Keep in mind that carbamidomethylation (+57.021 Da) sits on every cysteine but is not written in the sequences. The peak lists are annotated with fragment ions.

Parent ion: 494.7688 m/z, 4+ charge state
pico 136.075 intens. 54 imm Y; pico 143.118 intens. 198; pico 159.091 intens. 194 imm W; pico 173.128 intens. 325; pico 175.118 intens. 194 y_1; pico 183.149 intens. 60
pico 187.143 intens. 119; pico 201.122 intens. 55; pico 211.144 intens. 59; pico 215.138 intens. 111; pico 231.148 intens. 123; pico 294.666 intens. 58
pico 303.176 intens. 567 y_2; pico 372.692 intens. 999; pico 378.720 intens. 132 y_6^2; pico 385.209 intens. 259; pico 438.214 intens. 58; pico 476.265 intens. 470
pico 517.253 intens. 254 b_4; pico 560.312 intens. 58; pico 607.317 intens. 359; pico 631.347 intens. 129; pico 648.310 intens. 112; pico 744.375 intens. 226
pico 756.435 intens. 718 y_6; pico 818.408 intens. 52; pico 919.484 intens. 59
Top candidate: MRQTVAAIWYPIKDQR - 90%
Modifications: none | Formula: C89H142N26O23S | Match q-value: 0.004 | From protein: Ribosomal RNA large subunit methyltransferase J (rlmJ, Q88D82) | Position in protein: 186-201 | Species: Pseudomonas putida

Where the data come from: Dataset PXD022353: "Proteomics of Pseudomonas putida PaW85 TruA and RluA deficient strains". Source organism: Pseudomonas putida KT2440. Recorded for this sample: strain: PaW85 (KT2440 isogenic); material: whole cells; genotype: truA deletion; medium: M9 glucose + casamino acids; time: mid-log phase. Proteins were cut into peptides with trypsin. The instrument used was LTQ Orbitrap XL.